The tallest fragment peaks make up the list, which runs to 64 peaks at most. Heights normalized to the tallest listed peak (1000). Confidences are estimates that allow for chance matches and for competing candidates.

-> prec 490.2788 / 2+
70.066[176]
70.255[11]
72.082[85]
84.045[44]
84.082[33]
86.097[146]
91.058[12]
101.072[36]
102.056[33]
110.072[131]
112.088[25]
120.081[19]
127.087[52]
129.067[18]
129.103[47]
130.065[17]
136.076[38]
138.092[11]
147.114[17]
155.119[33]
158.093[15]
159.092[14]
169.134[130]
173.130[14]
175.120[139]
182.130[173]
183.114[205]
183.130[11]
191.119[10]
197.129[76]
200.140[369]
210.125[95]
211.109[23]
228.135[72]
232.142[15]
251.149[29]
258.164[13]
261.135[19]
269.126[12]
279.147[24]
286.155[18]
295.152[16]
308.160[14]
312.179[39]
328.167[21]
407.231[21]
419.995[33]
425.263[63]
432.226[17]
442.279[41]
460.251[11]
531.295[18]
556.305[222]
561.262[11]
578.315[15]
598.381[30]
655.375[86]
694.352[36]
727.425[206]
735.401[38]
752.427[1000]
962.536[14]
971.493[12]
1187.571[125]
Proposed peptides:
1. QVPVMIHR | 99%
Chemical formula: C43H74N14O10S
Calculated mass: 978.5433 Da
Precursor error: -0.3 ppm
Share of listed intensity explained: 68%
Bonds covered: 6 of 7
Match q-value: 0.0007
Neutral mass: 978.543 Da
Order not shown by the fragments: Q1-V2
Fragment assignments: Imm-P = 70.066, Imm-V = 72.082, Imm-Q-NH3 = 84.045, Imm-L/I = 86.097, a1 = 101.072, Imm-H = 110.072, Imm-R-NH3 = 112.088, y1-NH3 = 158.093, internal-VP-CO = 169.134, y1 = 175.120, internal-VP = 197.129, a2 = 200.140, b2-H2O = 210.125, b2-NH3 = 211.109, b2 = 228.135, internal-IH = 251.149, y2-NH3 = 295.152, b3-NH3 = 308.160, y2 = 312.179, b4-NH3 = 407.231, y3 = 425.263, y4 = 556.305, internal-PVMIH = 578.315, y5 = 655.375, y6-NH3 = 735.401, y6 = 752.427

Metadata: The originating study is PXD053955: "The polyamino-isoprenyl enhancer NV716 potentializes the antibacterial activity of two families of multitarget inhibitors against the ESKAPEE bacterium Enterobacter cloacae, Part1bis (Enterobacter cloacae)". The origin of the sample is Enterobacter cloacae. Digestion: trypsin. Which instrument? Q Exactive Plus. Fragment peaks have been charge-reduced to 1+ wherever their charge could be determined.